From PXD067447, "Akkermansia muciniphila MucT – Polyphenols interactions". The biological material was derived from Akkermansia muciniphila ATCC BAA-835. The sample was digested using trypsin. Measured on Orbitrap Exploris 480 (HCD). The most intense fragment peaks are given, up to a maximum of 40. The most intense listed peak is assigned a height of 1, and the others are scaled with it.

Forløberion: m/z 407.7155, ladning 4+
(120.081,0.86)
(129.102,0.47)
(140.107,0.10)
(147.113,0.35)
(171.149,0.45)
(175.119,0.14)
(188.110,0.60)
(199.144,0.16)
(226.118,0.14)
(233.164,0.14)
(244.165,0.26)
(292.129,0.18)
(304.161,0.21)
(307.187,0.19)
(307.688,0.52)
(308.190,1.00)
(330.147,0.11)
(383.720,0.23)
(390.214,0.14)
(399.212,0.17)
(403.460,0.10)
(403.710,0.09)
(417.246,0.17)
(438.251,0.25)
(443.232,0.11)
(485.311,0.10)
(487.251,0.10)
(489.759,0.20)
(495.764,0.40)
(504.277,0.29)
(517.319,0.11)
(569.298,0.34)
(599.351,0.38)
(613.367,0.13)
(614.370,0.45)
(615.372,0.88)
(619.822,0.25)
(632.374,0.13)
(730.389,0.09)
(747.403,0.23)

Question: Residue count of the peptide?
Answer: 14 residues in total.

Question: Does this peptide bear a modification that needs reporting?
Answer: No, nothing to report.

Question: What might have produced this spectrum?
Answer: KGGFTFDKDKSIER
Confidence in the match: almost certain
Runners-up: nothing close

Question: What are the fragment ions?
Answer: y1 = 175.119; y2 = 304.161; y3 = 417.246; y4 = 504.277; y5 = 632.374; y6 = 747.403; y7++ = 438.251; y8++ = 495.764; y9++ = 569.298; y10++ = 619.822; b4 = 390.214; y4-NH3 = 487.251; y5-H2O++ = 307.688; b3-NH3 = 226.118; prec-NH3++++ = 403.460; immonium F = 120.081; prec-NH3++++ iso1 = 403.710

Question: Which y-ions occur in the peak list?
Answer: y1, y2, y3, y4, y5, y6, y7, y8, y9 and y10.

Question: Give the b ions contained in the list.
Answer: b4.

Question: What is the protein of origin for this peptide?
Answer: Carboxyl-terminal protease (Amuc_1631, B2UM07), residues 138 to 151.

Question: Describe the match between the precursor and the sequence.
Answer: The calculated value is m/z 407.7164, and the resulting error is -2.3 ppm.